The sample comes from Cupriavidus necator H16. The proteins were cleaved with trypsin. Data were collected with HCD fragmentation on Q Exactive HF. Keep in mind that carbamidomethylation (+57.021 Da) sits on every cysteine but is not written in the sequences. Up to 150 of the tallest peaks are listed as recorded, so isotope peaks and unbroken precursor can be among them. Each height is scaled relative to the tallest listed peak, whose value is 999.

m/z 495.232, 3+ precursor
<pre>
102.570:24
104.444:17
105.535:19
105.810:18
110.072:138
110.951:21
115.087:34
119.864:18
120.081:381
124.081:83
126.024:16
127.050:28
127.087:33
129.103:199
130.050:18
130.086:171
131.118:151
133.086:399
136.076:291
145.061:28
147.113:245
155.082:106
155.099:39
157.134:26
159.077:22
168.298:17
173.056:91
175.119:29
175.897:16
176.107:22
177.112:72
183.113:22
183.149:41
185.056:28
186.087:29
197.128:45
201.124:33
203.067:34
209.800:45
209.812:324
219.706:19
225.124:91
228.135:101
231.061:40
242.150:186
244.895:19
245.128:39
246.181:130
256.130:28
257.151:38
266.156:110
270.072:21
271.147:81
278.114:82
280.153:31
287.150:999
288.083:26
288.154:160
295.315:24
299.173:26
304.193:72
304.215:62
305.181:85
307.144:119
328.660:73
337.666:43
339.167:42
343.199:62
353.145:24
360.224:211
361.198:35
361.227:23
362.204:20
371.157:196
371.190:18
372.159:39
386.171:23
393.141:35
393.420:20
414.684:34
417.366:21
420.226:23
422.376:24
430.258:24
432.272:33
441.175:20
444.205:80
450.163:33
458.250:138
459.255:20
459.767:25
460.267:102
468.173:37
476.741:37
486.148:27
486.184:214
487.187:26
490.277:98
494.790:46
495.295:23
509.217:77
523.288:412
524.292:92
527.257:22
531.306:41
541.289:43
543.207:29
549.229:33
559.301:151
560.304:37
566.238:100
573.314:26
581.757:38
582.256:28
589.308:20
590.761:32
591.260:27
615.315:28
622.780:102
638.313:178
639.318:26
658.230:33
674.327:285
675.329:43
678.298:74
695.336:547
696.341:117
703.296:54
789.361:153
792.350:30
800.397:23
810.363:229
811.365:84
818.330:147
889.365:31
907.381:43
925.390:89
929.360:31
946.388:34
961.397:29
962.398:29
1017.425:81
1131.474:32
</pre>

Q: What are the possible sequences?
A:
* FRPGTDDGDYNVK	99%

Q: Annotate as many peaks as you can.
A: 147.113 y1 | 246.181 y2 | 360.224 y3 | 523.288 y4 | 638.313 y5 | 695.336 y6 | 810.363 y7 | 925.390 y8 | 590.761 y11^2+ | 458.250 b4 | 559.301 b5 | 280.153 b5^2+ | 674.327 b6 | 337.666 b6^2+ | 789.361 b7 | 961.397 b9 | 129.103 y1-18 | 130.086 y1-17 | 343.199 y3-17 | 339.167 y6-18^2+ | 792.350 y7-18 | 907.381 y8-18 | 581.757 y11-18^2+ | 287.150 b2-17 | 541.289 b5-18 | 271.147 b5-18^2+ | 328.660 b6-18^2+ | 386.171 b7-18^2+ | 414.684 b8-18^2+ | 430.258 a4 | 531.306 a5 | 127.087 internal PG-28 | 145.061 internal DG-28 | 155.082 internal PG | 159.077 internal GT | 173.056 internal DG | 203.067 internal DD-28 | 231.061 internal DD | 256.130 internal PGT | 278.114 internal YN | 288.083 internal DDG | 371.157 internal PGTD | 393.141 internal DYN | 450.163 internal GDYN | 486.184 internal PGTDD | 543.207 internal PGTDDG | 120.081 imm F | 136.076 imm Y | 288.154 b2-17 iso1 | 361.227 y3 iso1 | 372.159 internal PGTD iso1 | 459.255 b4 iso1 | 487.187 internal PGTDD iso1 | 524.292 y4 iso1 | 560.304 b5 iso1 | 582.256 y11-18^2+ iso1 | 591.260 y11^2+ iso1 | 639.318 y5 iso1 | 675.329 b6 iso1 | 696.341 y6 iso1 | 811.365 y7 iso1 | 962.398 b9 iso1
Probably co-isolated: RFGVEGGTGTGGQHM[Oxidation]PFAR (4+, m/z 495.24): 175.119 y1 | 361.198 b3 | 460.267 b4 | 490.277 y4 | 589.308 b5